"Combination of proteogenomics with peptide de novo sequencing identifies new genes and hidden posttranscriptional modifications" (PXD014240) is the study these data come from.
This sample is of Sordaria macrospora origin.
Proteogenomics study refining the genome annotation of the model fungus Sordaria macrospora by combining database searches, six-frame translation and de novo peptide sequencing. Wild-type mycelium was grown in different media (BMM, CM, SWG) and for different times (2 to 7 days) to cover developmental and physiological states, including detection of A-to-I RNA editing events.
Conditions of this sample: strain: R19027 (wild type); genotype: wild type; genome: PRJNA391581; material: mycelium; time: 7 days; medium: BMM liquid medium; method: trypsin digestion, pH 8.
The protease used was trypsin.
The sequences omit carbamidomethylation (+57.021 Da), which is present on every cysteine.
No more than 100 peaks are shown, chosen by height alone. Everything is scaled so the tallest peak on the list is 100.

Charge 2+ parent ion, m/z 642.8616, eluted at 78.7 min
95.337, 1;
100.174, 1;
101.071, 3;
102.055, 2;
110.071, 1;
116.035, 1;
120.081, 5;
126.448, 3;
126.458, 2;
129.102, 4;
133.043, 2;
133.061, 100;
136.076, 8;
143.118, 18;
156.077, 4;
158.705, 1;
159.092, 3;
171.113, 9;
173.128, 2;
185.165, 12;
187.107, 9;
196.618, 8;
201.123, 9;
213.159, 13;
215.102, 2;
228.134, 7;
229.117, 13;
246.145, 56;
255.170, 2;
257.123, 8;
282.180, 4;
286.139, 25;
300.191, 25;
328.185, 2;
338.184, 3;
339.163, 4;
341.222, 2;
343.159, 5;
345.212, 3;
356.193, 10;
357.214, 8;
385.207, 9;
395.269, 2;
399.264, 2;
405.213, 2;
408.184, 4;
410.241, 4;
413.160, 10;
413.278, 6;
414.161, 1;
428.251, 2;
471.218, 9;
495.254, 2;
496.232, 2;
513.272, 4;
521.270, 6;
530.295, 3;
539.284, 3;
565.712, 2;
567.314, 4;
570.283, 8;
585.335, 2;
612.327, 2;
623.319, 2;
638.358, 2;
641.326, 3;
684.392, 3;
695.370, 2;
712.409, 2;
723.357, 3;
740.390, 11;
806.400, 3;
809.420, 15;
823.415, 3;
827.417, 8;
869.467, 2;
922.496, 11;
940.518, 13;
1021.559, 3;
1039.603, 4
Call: GIDVQQVSLVIN (prob. 0.99)
Elemental formula: C56H97N15O19
Theoretical neutral mass: 1283.7085 Da
Observed mass: 1283.709 Da
Cleavage: one end was not made by the enzyme
Peak identities: 133.06 y1, 246.15 y2, 345.21 y3, 171.11 b2, 286.14 b3, 385.21 b4, 513.27 b5, 740.39 b7, 827.42 b8, 940.52 b9, 116.04 y1-NH3, 228.13 y2-H2O, 229.12 y2-NH3, 328.19 y3-NH3, 495.25 b5-H2O, 496.23 b5-NH3, 623.32 b6-H2O, 723.36 b7-NH3, 809.42 b8-H2O, 922.50 b9-H2O, 1021.56 b10-H2O, 143.12 a2, 357.21 a4, 173.13 SL-CO internal, 185.17 LV-CO internal, 187.11 VS internal, 201.12 SL internal, 213.16 LV internal, 215.10 DV internal, 257.12 QQ internal, 282.18 VSL-H2O internal, 300.19 VSL internal, 343.16 DVQ internal, 356.19 VQQ internal, 413.28 SLVI internal, 428.25 QVSL internal, 471.22 DVQQ internal, 101.07 immonium Q